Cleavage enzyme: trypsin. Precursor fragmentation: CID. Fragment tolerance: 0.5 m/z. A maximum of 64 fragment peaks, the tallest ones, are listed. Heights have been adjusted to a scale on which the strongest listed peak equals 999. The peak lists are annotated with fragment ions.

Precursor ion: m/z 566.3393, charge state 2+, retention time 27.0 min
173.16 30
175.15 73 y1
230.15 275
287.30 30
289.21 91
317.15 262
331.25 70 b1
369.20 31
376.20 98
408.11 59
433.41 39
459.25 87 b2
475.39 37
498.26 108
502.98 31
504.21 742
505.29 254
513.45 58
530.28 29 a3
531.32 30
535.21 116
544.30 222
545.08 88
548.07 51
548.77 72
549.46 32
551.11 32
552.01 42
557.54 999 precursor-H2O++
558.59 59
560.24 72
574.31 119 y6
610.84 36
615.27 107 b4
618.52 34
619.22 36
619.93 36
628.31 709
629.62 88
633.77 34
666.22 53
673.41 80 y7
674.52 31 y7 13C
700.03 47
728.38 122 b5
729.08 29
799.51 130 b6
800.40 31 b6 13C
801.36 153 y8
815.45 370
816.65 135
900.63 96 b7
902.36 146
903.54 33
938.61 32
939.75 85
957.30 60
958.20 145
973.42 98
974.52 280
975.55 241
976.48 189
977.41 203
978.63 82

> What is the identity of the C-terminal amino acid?
Arginine, R.

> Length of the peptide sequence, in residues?
9 residues.

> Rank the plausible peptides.
[+229.1629]-TQVGLATGR
Certainty: very high
Other contenders: none in contention

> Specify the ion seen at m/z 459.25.
Ion b2 is the peak at m/z 459.25: the first 2 residues (TQ), charge 1+.

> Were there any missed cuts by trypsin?
Zero.